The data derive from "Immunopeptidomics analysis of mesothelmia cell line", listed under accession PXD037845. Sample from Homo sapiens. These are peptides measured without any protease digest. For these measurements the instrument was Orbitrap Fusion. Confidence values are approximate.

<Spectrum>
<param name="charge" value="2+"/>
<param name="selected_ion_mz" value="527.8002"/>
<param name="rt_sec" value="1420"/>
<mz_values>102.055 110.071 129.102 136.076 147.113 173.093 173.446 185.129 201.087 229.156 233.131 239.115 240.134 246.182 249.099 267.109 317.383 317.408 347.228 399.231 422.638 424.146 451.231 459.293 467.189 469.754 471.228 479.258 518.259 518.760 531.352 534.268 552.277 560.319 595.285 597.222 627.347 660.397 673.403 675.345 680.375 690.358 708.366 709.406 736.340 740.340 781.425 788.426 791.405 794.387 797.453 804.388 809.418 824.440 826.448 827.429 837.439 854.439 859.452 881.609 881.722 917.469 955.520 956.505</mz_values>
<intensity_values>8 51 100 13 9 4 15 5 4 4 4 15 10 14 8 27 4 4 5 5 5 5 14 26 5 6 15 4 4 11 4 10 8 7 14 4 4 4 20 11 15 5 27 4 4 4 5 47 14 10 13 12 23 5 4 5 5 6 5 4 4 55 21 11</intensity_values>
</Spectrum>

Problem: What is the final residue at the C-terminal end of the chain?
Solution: It is valine (V).

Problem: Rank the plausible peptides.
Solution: KEHEAITKV [99%]

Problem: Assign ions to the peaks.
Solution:
imm. E 102.06
imm. H 110.07
y2-17 229.16
b2-18 240.13
y2 246.18
y3 347.23
y7(2+) 399.23
internal HEAI 451.23
internal EHEA 467.19
y5 531.35
b5 595.29
y6 660.40
a6 680.38
b6-18 690.36
b6 708.37
a7 781.43
b7-18 791.41
y7 797.45
b7 809.42

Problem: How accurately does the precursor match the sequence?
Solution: The error is +3.8 ppm, given a calculated m/z of 527.7982.